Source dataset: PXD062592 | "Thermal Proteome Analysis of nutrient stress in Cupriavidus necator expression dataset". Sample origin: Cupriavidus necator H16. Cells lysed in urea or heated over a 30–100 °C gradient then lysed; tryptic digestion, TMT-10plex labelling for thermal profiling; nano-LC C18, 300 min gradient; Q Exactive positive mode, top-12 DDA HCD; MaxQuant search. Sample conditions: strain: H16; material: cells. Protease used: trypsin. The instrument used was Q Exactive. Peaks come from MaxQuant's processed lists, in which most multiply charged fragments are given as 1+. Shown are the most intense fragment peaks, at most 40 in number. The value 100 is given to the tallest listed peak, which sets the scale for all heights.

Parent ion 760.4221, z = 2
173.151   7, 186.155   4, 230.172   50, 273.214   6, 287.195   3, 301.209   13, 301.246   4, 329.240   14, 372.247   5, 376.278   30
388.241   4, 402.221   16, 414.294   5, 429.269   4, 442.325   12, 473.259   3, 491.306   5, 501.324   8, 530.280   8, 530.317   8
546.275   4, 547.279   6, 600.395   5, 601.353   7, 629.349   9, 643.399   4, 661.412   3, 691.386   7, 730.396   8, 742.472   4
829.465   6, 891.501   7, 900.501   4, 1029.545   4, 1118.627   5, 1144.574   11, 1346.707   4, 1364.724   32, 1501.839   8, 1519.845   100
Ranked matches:
1. [TMT6plex]-GDAGVTVAEDK[TMT6plex] (confident, 99%)
PTMs: a TMT 6/10/11-plex tag on the N-terminus and a TMT 6/10/11-plex tag on K11
Theoretical neutral mass: 1518.8295 Da
Precursor mass error: +0.1 ppm
Explained intensity: 63%
Cleavages seen: 10 of 10
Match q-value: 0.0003
Termini: one end was not made by the enzyme
Ions assigned: 230.172 tag ion, 287.195 b1, 376.278 y1, 402.221 b2, 473.259 b3, 491.306 y2, 530.280 b4, 601.353 a5, 629.349 b5, 691.386 y4, 730.396 b6, 829.465 b7, 891.501 y6, 900.501 b8, 1029.545 b9, 1118.627 y9, 1144.574 b10, 1519.845 parent